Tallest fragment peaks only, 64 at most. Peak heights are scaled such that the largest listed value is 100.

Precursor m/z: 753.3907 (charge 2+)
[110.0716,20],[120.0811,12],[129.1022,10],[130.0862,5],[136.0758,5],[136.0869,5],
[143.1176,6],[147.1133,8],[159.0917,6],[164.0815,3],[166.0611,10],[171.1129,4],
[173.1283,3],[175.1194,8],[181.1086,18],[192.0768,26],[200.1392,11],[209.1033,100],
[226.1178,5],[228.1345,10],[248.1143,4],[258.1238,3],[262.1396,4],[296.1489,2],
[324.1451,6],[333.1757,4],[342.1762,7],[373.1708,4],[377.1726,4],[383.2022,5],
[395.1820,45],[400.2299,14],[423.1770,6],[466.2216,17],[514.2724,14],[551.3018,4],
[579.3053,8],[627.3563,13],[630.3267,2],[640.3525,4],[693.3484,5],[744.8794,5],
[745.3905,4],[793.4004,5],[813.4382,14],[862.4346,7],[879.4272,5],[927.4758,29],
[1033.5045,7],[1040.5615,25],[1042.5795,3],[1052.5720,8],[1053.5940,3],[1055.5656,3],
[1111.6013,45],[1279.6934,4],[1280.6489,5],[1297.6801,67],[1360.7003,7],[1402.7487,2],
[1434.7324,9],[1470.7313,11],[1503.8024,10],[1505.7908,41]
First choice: AHWALNWINPQR [very high, 99%]
Modified residues: none
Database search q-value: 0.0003
Observed mass: 1504.767 Da
Residues whose order the peaks leave open: P10-Q11
What each peak is: b2 (209.1033); y10 (1297.6801); y9 (1111.6013); b3 (395.1820); y7 (927.4758); y8 (1040.5615); Imm-H (110.0716); a2 (181.1086); b4 (466.2216); y6 (813.4382); y3 (400.2299); y4 (514.2724); y5 (627.3563); internal LN-CO (200.1392); internal LN (228.1345); y11 (1434.7324); y1 (175.1194); b5 (579.3053); internal HW (324.1451); Imm-W (159.0917); precursor-NH3++ (744.8794); b6 (693.3484); y10-NH3 (1280.6489); y3-NH3 (383.2022); internal PQ (226.1178); b7 (879.4272); b3-H2O (377.1726); internal WA (258.1238); internal HW-CO (296.1489)

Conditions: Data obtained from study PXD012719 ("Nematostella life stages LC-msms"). Sample species: Nematostella vectensis. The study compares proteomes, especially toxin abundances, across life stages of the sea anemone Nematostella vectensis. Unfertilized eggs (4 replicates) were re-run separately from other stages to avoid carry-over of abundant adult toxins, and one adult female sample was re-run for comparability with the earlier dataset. The digestion used trypsin. Mass spectrometer: Q Exactive. Peaks come from MaxQuant's processed lists, in which most multiply charged fragments are given as 1+.